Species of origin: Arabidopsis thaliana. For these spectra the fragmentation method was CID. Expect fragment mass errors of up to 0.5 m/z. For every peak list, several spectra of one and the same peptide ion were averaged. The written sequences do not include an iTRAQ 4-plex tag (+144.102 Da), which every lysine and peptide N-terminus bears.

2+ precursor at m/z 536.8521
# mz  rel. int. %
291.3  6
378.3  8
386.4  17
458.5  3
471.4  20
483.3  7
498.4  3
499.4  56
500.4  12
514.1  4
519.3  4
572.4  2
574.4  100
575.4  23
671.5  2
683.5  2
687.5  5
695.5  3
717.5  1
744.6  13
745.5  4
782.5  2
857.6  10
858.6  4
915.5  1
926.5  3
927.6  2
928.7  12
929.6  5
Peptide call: ALGLPVSK
Posterior probability: 99%
Close rivals: none found
Chemical formula: C44[13C]6H89N11[15N]2O12; Calculated monoisotopic mass: 1071.6896 Da; Bond coverage: 6 of 7; From protein: Glycerate dehydrogenase HPR, peroxisomal (HPR, Q9C9W5); Protein's organism: Arabidopsis thaliana
Marked peaks:
291.3 y1+ +K
378.3 y2+ +S
574.4 y4+ +PV
687.5 y5+ +L
744.6 y6+ +G
857.6 y7+ +L
386.4 b3+ +ALG
499.4 b4+ +L
695.5 b6+ +PV
782.5 b7+ +S
471.4 a4+
500.4 b4+ 13C
575.4 y4+ 13C
745.5 y6+ 13C
858.6 y7+ 13C